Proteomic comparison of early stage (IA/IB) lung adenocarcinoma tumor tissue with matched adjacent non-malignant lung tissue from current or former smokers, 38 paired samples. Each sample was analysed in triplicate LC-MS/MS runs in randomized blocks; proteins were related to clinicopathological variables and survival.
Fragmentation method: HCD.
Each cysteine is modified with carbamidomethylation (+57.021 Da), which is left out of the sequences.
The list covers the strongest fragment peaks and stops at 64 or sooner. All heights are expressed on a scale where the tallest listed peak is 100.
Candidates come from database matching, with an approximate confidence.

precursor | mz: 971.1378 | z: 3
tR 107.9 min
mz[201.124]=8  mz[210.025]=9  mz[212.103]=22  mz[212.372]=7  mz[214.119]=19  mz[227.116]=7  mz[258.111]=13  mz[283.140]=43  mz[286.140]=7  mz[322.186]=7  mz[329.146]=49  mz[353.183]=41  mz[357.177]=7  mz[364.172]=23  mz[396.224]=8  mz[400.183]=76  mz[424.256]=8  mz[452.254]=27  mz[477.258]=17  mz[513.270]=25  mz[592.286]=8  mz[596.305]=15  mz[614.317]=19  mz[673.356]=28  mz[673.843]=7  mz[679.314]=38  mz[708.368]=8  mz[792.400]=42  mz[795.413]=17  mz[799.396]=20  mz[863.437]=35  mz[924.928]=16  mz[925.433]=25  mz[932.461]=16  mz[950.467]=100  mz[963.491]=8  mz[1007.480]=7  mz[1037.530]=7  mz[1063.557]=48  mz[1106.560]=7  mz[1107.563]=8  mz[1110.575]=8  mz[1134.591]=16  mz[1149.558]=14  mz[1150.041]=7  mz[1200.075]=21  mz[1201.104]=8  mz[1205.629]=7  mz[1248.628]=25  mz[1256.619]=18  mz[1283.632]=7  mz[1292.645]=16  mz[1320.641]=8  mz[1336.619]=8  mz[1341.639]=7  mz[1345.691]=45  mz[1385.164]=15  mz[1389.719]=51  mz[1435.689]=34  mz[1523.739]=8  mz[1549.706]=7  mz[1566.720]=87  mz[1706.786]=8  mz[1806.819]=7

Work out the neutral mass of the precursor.
It is 2910.392 Da, since (m/z − 1.00728) × 3 gives that value.

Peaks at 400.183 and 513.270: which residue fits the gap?
Gap: 113.087 | Match: leucine or isoleucine (L/I) | Residue mass: 113.084

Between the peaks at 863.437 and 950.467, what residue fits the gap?
Spacing 87.030 -> serine (S), residue mass 87.032.

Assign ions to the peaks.
227.116,y2
364.172,y3
477.258,y4
592.286,y5
679.314,y6
792.400,y7
863.437,y8
950.467,y9
1063.557,y10
1134.591,y11
1248.628,y12
1345.691,y13
673.356,y13++
1706.786,y16
1007.480,y19++
1149.558,y22++
1200.075,y23++
1256.619,y24++
1385.164,y27++
214.119,b2
329.146,b3
400.183,b4
513.270,b5
614.317,b6
799.396,b8
1106.560,b11
1205.629,b12
1320.641,b13
1435.689,b14
1566.720,b15
924.928,b18++
932.461,y9-H2O
1283.632,y25-NH3++
596.305,b6-H2O
1549.706,b15-NH3
201.124,internal LS
212.103,internal PN
258.111,internal ADA
283.140,internal PNA
322.186,internal LHA
396.224,internal PNAL
925.433,b18++ isotope
1107.563,b11 isotope

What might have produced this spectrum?
[Carbamyl]-VADALTNAVAHVDDMPNALSALSDLHAH (99%)